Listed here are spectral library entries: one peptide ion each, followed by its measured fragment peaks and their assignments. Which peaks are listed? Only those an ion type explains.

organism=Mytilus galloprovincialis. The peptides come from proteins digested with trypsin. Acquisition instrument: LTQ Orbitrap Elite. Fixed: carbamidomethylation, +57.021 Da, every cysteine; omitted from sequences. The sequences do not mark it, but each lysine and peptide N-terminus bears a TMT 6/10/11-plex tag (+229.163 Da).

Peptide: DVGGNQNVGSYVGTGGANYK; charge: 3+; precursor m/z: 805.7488
101.071 / 0.08 imm(Q)
136.075 / 0.63 imm(Y)
230.170 / 0.91 intact tag
345.198 / 0.34 b1
376.275 / 0.31 y1
416.270 / 0.08 a2
444.264 / 0.20 b2
501.287 / 0.33 b3
539.338 / 0.25 y2
558.307 / 0.48 b4
653.380 / 0.40 y3
664.350 / 0.25 y11-H2O(2+)
672.350 / 0.60 b5
772.412 / 0.22 a6
781.438 / 0.17 y5
800.410 / 0.78 b6
838.459 / 0.51 y6
897.423 / 0.11 b7-NH3
914.453 / 1.00 b7
978.514 / 0.19 y8-H2O
985.523 / 0.08 a8
996.529 / 0.75 y8
1013.523 / 0.22 b8
1070.537 / 0.12 b9
1095.596 / 0.13 y9
1139.565 / 0.27 b10-H2O
1140.552 / 0.30 b10-NH3
1157.567 / 0.34 b10
Confidence in the match: 99%

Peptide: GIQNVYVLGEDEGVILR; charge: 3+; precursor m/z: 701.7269
136.075 / 0.29 imm(Y)
175.119 / 0.09 y1
230.170 / 0.15 intact tag
245.076 / 0.09 int. ED
400.274 / 0.17 b2
528.334 / 0.40 b3
614.381 / 0.07 a4
642.376 / 1.00 b4
686.419 / 0.20 y6
713.448 / 0.24 a5
741.444 / 0.77 b5
904.507 / 0.70 b6
930.490 / 0.11 y8
987.510 / 0.83 y9
1003.574 / 0.18 b7
1100.591 / 0.56 y10
Confidence in the match: 99%

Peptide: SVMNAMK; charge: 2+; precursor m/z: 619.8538
230.170 / 1.00 intact tag
289.207 / 0.08 a1
317.202 / 0.31 b1
376.276 / 0.32 y1
388.275 / 0.17 a2
416.270 / 0.22 b2
507.316 / 0.15 y2
519.316 / 0.04 a3
547.311 / 0.18 b3
578.352 / 0.12 y3
611.339 / 0.03 precursor-NH3(2+)
633.355 / 0.04 a4
661.354 / 0.31 b4
692.396 / 0.17 y4
704.398 / 0.09 a5
732.390 / 0.24 b5
823.437 / 0.22 y5
863.423 / 0.07 b6
922.505 / 0.09 y6
1238.695 / 0.58 precursor
Confidence in the match: 99%